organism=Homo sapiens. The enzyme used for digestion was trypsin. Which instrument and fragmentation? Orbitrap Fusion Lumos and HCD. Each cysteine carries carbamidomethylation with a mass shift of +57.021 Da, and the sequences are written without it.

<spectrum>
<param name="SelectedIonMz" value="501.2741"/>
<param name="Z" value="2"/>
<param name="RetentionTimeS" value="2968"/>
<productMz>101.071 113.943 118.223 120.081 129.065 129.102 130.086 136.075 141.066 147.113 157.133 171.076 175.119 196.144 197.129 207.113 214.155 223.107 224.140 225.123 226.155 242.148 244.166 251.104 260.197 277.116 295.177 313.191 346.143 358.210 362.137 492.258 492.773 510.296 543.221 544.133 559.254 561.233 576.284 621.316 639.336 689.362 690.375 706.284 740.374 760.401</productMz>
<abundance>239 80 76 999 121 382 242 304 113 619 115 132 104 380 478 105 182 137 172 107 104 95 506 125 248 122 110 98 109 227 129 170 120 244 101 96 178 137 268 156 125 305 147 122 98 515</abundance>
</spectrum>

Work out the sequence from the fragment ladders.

The 2+ precursor ion, m/z 501.2741, has neutral mass 1000.534 Da.

y ladder as read from the C-terminus, with water plus a proton (19.018) as the base:
y1 147.113: +128.095 = K
y2 244.166: +97.053 = P
y3 358.210: +114.044 = N
y? 576.284: +218.074 = a mass that would fit A + M(+15.99), or M + S
y? 689.362: +113.078 = L/I
y? 760.401: +71.039 = A
How far from the last y ion to MH+? 241.14 = a mass that would fit L/I + Q

b ladder, read from the N-terminal end, beginning with a proton (1.007):
b2 242.148: +241.141 = a mass that would fit L/I + Q
b3 313.191: +71.043 = A

Partial sequence: [241.141]AL[218.074]NPK. Mass does not tell L from I, so L stands for either.

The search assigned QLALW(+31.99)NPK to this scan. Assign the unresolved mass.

241.141 Da is QL, whose residues add up to 241.143.
218.074 Da is W(+31.99), whose residues add up to 218.069.
The whole peptide comes to 1000.534 Da, against 1000.534 measured.

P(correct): 90%
What each peak is:
y1: 147.113
y2: 244.166
y3: 358.210
y4: 576.284
y5: 689.362
y6: 760.401
b2: 242.148
b3: 313.191
y1-H2O: 129.102
y1-NH3: 130.086
y2-H2O: 226.155
y4-NH3: 559.254
b2-H2O: 224.140
b2-NH3: 225.123
b3-H2O: 295.177
b6-H2O: 740.374
a1: 101.071
a2: 214.155